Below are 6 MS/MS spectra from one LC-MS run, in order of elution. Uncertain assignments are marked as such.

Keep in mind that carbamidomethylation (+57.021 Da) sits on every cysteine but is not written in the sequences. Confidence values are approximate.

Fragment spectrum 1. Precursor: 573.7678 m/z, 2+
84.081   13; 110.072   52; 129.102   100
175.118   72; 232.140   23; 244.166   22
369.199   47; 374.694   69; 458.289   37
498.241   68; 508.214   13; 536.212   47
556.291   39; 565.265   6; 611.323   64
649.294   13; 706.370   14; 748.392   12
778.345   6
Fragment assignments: y1 +R (175.12) | y2 +G (232.14) | y3 +H (369.20) | y4 +E (498.24) | y5 +L (611.32) | y6 +H (748.39) | y6(2+) (374.69) | b5 (536.21) | b6 +L (649.29) | b7 +E (778.35) | a5 (508.21) | imm. H (110.07)
Assignment: Q[-17.0265]ASEHLEHGR
Probability: 70%

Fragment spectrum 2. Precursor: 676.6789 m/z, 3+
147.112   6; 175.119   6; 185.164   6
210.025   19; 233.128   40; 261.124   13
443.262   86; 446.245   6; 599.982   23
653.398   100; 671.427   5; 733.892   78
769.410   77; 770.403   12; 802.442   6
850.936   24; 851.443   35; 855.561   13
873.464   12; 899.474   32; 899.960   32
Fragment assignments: y1 +K (147.11) | y4 +PAQ (443.26) | y6 +PL (653.40) | y13(2+) (733.89) | y14(2+) +A (769.41) | y15(2+) +Y (850.94) | y16(2+) +P (899.47) | y16(3+) (599.98) | PY-28 internal (233.13) | PY internal (261.12) | y15(2+) iso1 (851.44)
Assignment: GGNPYAPDRSNPFPLPAQK as its M+2 isotope
Probability: 90%
Share of listed intensity explained: 81%; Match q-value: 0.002

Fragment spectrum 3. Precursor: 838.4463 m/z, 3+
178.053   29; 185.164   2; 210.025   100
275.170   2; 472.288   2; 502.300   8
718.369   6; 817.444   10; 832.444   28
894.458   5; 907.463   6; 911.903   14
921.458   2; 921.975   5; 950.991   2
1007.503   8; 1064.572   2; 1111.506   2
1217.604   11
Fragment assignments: y3 +AGK (275.17) | y6 +GGI (502.30) | y8 +TN[+0.9840] (718.37) | y9 +V (817.44) | y13 (1217.60) | y18(2+) (894.46) | y19(2+) +L (950.99) | y21(2+) +NL (1064.57) | p-18(3+) (832.44)
Assignment: EQKNLLSNLQKGDEVVTN[+0.9840]GGIAGK
Probability: 90%
Share of listed intensity explained: 30%; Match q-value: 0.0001

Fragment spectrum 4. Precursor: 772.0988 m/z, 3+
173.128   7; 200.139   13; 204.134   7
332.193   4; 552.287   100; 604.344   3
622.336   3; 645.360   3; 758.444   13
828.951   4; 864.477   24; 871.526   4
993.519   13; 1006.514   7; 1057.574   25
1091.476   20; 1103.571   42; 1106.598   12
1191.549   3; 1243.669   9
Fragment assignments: y8 (864.48) | y9 +E (993.52) | y10 +I (1106.60) | y11 +H (1243.67) | y11(2+) (622.34) | y16(2+) (828.95) | y21(2+) (1057.57) | b2 +AK (200.14) | b13(2+) (604.34)
Assignment: AKGTSLVSVAGVHIEPLGVYSTK as its M+1 isotope
Probability: 90%
Share of listed intensity explained: 33%; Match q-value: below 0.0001

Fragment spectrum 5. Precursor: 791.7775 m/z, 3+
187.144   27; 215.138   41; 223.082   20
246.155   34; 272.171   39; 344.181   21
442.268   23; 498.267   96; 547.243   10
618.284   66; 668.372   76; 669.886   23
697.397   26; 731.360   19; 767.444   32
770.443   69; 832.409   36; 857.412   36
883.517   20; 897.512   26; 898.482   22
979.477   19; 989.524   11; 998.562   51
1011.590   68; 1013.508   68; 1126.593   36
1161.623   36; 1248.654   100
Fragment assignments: y6 (697.40) | y8 +TV (897.51) | y9 +T (998.56) | y10 +Y (1161.62) | y11 +S (1248.65) | b8 (770.44) | b9 +L (883.52) | b9(2+) (442.27) | b11 +AG (1011.59)
Assignment: ATIKDVAALAGISYTTVSHVLNK as its M+1 isotope
Probability: 90%
Share of listed intensity explained: 36%; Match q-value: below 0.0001

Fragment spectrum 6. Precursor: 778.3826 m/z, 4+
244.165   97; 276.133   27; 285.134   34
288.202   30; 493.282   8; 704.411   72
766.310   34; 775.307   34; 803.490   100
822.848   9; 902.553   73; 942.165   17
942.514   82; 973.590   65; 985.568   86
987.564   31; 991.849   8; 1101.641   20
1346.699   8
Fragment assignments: y6 (704.41) | y7 +V (803.49) | y8 +V (902.55) | y9 +A (973.59) | y10 +Q (1101.64) | b14(2+) (775.31) | b14-18(2+) (766.31) | b15-18(2+) (822.85) | FQ internal (276.13)
Assignment: NAGDDSEQTRCDLSLAFQQAVVETLTIK as its M+1 isotope
Probability: 40%
Competing matches: DAGDDSEQTRCDLSLAFQQAVVETLTIK (confidence 15%)

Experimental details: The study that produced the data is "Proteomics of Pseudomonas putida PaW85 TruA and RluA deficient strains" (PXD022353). The material is from Pseudomonas putida KT2440. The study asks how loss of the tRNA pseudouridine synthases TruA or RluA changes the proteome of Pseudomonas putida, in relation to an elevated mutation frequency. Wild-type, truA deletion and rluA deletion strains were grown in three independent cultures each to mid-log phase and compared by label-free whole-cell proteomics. Sample details: strain: PaW85 (KT2440 isogenic); material: whole cells; genotype: truA deletion; medium: M9 glucose + casamino acids; time: mid-log phase. Proteolytic enzyme: trypsin. MS/MS acquired on LTQ Orbitrap XL.